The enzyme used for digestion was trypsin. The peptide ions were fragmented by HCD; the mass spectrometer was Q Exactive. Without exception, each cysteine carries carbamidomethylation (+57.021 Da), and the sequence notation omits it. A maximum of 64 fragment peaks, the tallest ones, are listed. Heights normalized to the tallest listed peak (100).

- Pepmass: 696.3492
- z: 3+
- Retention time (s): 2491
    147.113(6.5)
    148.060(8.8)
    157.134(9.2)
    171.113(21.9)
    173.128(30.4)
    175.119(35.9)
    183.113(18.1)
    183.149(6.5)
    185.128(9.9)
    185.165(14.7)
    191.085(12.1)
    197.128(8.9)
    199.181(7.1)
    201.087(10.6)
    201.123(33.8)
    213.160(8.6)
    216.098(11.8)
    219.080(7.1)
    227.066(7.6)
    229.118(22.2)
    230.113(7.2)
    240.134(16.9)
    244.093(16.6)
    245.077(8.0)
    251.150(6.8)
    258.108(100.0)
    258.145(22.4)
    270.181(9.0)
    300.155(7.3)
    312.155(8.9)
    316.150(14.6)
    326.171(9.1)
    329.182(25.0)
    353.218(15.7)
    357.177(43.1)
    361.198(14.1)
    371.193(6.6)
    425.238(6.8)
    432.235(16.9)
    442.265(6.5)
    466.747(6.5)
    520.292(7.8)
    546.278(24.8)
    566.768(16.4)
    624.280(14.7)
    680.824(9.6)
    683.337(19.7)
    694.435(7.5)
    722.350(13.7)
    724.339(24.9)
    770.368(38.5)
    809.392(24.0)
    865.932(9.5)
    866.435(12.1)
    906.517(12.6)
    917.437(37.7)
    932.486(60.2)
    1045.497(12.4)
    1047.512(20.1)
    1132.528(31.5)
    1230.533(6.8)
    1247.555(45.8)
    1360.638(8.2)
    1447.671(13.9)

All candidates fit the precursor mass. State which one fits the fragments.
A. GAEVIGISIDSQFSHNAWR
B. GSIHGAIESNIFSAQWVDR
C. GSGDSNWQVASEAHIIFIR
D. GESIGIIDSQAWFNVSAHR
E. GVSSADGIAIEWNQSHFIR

A, GAEVIGISIDSQFSHNAWR.

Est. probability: 99%
Annotation: 258.108 -> b3; 1247.555 -> y10; 357.177 -> b4; 770.368 -> y6; 917.437 -> y7; 175.119 -> y1; 201.123 -> int IS; 1132.528 -> y9; 173.128 -> int IS-CO; 329.182 -> a4; 724.339 -> y12 2+; 546.278 -> y4; 809.392 -> y14 2+; 258.145 -> int GIS; 229.118 -> int EV; 171.113 -> int IG; 683.337 -> y5; 183.113 -> int IS-H2O; 432.235 -> y3; 240.134 -> int GIS-H2O; 566.768 -> y9 2+; 624.280 -> y10 2+; 185.165 -> int VI-CO; 316.150 -> int SID; 361.198 -> y2; 1447.671 -> y12; 1045.497 -> y8; 866.435 -> y15 2+ isotope; 216.098 -> int SQ; 201.087 -> int AE; 680.824 -> y11 2+; 865.932 -> y15 2+; 270.181 -> int VIG; 213.160 -> int VI; 1360.638 -> y11; 300.155 -> int AEV; 230.113 -> a3; 1230.533 -> y10-NH3